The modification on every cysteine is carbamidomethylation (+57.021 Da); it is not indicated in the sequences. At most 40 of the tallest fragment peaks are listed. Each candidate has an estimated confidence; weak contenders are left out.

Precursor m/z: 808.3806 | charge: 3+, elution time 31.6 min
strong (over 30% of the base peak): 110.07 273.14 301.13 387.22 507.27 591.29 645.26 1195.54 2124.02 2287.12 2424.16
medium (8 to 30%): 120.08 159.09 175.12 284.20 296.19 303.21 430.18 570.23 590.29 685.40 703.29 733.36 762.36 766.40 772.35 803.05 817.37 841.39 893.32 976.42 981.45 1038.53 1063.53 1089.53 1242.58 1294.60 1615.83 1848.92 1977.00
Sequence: IGIVQASNWCVPYSDGEEDKR
Posterior probability: 90%
Alternative assignments: none close
Precursor error: -1.0 ppm | Backbone bonds with an ion: 6 of 20 | Source protein: Beta-glucosidase 24-like (E5676_scaffold352G007030, A0A5D3DPG5) | Protein positions: 239-259 | Organism: Cucumis melo | Order taken from the database: I1-I3, V4-C10, P12-D15, G16-D19
Marked peaks: 1195.54: y10, 303.21: y2, 175.12: y1, 766.40: b8-NH3, 1294.60: y11, 284.20: b3, 159.09: immonium W, 733.36: y6

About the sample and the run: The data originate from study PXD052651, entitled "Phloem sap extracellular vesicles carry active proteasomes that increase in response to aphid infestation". Organism(s): Cucumis melo var. momordica. Sample details: material: phloem sap extracellular vesicles. Digestion: trypsin. The experiment used TripleTOF 5600 as its mass spectrometer.